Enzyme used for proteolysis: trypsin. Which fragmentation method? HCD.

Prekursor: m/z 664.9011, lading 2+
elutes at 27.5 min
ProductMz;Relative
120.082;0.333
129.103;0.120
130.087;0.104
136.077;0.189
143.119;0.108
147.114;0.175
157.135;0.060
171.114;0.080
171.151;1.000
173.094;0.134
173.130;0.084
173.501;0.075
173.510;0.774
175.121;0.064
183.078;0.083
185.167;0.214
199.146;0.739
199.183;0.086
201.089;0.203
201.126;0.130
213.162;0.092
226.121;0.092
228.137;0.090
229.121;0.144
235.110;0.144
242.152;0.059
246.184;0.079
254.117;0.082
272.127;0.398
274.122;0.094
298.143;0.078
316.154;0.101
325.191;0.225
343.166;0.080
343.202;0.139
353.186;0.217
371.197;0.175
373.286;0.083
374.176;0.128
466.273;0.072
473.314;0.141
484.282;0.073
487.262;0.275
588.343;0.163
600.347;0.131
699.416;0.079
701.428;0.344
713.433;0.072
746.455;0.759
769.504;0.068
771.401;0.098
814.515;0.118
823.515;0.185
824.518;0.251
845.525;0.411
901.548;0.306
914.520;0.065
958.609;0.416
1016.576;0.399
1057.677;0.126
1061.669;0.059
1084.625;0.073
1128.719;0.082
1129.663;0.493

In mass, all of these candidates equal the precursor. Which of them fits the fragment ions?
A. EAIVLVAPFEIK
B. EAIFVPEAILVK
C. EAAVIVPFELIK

C, EAAVIVPFELIK.

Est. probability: 0.99
Labelled peaks: 120.082 Imm-F, 129.103 y1-H2O, 130.087 y1-NH3, 147.114 y1, 173.094 a2, 183.078 b2-H2O, 201.089 b2, 242.152 AAV internal, 254.117 b3-H2O, 272.127 b3, 343.202 a4, 353.186 b4-H2O, 371.197 b4, 373.286 y3, 374.176 PFE internal, 466.273 b5-H2O, 484.282 b5, 487.262 PFEL internal, 600.347 PFELI internal, 746.455 y6, 845.525 y7, 958.609 y8, 1057.677 y9, 1128.719 y10